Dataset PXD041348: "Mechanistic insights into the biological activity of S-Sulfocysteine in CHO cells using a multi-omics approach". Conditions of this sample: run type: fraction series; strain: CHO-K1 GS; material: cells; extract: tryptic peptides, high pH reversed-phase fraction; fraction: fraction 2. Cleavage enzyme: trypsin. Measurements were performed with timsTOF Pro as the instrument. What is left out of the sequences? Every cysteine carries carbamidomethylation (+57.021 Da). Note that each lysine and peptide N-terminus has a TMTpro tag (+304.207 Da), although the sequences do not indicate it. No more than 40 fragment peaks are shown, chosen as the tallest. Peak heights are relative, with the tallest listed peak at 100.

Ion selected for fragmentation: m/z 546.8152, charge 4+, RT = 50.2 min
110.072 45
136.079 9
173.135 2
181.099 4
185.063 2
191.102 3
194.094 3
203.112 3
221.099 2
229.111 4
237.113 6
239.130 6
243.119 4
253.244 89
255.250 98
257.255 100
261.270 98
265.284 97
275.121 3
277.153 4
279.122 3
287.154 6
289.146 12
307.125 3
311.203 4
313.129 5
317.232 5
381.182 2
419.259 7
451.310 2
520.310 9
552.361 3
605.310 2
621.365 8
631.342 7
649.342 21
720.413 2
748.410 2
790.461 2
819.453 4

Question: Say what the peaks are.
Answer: y1 (451.310); y2 (552.361); b1 (419.259); b3 (649.342); b4 (748.410); b5 (819.453); b3-H2O (631.342); a2 (520.310); a4 (720.413); H immonium (110.072)

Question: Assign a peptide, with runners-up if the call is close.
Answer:
#1 NETVAHEDKTK, 99%

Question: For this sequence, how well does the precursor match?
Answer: The calculated value is m/z 546.8165, and the resulting error is -2.3 ppm.